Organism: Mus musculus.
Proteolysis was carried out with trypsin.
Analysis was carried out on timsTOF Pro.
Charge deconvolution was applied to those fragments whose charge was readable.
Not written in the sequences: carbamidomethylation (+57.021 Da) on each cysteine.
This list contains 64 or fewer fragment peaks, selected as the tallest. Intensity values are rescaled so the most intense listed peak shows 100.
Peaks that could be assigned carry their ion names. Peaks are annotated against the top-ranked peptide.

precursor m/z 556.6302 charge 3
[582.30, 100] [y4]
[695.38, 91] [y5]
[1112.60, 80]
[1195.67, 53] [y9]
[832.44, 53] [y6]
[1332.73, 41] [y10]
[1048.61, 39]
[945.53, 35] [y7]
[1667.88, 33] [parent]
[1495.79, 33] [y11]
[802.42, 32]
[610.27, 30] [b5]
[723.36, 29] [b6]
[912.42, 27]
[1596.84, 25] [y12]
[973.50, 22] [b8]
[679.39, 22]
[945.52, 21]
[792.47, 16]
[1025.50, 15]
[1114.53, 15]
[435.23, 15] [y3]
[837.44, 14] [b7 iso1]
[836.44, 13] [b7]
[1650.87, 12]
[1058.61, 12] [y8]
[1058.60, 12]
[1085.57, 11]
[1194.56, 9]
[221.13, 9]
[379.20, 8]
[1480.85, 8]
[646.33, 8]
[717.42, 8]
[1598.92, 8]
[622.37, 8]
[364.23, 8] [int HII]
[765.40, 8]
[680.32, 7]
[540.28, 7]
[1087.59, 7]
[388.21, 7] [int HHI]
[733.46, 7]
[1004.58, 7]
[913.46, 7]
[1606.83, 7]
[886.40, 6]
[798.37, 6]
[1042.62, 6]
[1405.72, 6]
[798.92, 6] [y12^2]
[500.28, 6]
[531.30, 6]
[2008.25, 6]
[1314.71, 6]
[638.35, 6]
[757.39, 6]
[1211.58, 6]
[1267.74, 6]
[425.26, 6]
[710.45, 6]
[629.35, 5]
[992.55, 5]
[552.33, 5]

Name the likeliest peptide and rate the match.
1. ATYHHIIHLFYPR 99%

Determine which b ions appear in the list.
b5, b6, b7 and b8.

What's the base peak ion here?
The ion y4 gives the peak at m/z 582.30; it corresponds to the last 4 residues (FYPR), charge 1+.